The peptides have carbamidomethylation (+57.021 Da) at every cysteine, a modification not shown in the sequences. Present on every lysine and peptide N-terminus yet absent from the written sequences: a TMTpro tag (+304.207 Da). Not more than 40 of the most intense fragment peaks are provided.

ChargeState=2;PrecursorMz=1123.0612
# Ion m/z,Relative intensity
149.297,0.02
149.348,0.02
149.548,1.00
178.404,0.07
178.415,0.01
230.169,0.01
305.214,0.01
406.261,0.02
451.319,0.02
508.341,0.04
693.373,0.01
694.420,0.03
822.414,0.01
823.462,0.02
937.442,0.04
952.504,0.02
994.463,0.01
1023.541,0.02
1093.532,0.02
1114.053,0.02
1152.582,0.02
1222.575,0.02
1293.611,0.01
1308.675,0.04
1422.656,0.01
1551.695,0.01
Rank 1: TTGEEN(deam)GVEAEEWGK, probability 99%
Theoretical neutral mass: 2244.1043 Da
Mass error: +1.6 ppm
Share of listed intensity explained: 26%
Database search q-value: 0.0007
From protein: Dynamin-1-like protein (DNM1L, O00429)
Species: Homo sapiens
Measured neutral mass: 2244.108 Da
Identified fragments:
intact tag	305.21
b1+	406.26
y1+	451.32
y2+	508.34
b4+	693.37
y3+	694.42
b5+	822.41
y4+	823.46
b6+	937.44
y5+	952.50
b7+	994.46
y6+	1023.54
b8+	1093.53
p-H2O++	1114.05
y7+	1152.58
b9+	1222.58
b10+	1293.61
y9+	1308.68
b11+	1422.66
b12+	1551.70

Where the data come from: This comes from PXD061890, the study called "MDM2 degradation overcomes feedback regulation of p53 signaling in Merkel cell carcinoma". The sample is from Homo sapiens. The proteins underwent trypsin digestion. MS/MS on Orbitrap Fusion Lumos, fragmentation by HCD.